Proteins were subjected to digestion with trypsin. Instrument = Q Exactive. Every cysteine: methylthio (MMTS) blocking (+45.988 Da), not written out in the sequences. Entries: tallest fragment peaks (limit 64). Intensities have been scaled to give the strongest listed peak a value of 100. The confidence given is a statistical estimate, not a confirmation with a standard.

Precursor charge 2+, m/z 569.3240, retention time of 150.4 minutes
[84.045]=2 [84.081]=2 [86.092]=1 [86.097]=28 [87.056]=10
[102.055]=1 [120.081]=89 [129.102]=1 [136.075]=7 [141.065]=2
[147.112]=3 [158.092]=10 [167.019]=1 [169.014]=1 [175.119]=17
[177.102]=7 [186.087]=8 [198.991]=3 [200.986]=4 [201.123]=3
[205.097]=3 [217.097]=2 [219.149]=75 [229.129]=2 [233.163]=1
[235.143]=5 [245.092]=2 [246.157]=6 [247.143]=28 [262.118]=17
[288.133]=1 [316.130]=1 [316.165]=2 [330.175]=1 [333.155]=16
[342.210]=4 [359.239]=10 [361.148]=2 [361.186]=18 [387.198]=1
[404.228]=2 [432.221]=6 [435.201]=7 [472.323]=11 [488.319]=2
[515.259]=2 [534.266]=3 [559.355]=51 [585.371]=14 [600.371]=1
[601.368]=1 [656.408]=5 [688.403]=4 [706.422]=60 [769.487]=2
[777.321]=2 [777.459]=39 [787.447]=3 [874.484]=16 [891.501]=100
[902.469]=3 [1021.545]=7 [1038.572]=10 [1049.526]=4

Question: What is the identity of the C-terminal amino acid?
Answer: R, arginine.

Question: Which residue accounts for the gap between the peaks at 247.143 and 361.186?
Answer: Between the peaks lies a gap of 114.043, matching asparagine (N), for which the residue mass is 114.043.

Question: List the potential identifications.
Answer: VFNAFSILAR
P(correct): 0.99

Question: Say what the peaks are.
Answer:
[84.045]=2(?) [84.081]=2(?) [86.092]=1(?) [86.097]=28(imm L/I) [87.056]=10(imm N)
[102.055]=1(?) [120.081]=89(imm F) [129.102]=1(?) [136.075]=7(?) [141.065]=2(?)
[147.112]=3(?) [158.092]=10(y1-NH3+) [167.019]=1(?) [169.014]=1(?) [175.119]=17(y1+)
[177.102]=7(?) [186.087]=8(internal-NA) [198.991]=3(?) [200.986]=4(?) [201.123]=3(internal-SI)
[205.097]=3(?) [217.097]=2(?) [219.149]=75(a2+) [229.129]=2(?) [233.163]=1(?)
[235.143]=5(?) [245.092]=2(?) [246.157]=6(y2+) [247.143]=28(b2+) [262.118]=17(internal-FN)
[288.133]=1(?) [316.130]=1(?) [316.165]=2(?) [330.175]=1(?) [333.155]=16(internal-FNA)
[342.210]=4(y3-NH3+) [359.239]=10(y3+) [361.148]=2(?) [361.186]=18(b3+) [387.198]=1(?)
[404.228]=2(a4+) [432.221]=6(b4+) [435.201]=7(?) [472.323]=11(y4+) [488.319]=2(?)
[515.259]=2(?) [534.266]=3(?) [559.355]=51(y5+) [585.371]=14(?) [600.371]=1(?)
[601.368]=1(?) [656.408]=5(?) [688.403]=4(?) [706.422]=60(y6+) [769.487]=2(?)
[777.321]=2(?) [777.459]=39(y7+) [787.447]=3(?) [874.484]=16(b8-H2O+) [891.501]=100(y8+)
[902.469]=3(?) [1021.545]=7(y9-NH3+) [1038.572]=10(y9+) [1049.526]=4(?)

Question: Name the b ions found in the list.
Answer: b2, b3 and b4.

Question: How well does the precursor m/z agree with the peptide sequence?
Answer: Error -0.7 ppm vs. calculated m/z 569.3244.

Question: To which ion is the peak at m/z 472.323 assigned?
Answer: That peak, m/z 472.323, is y4+: the last 4 residues (ILAR), charge 1+.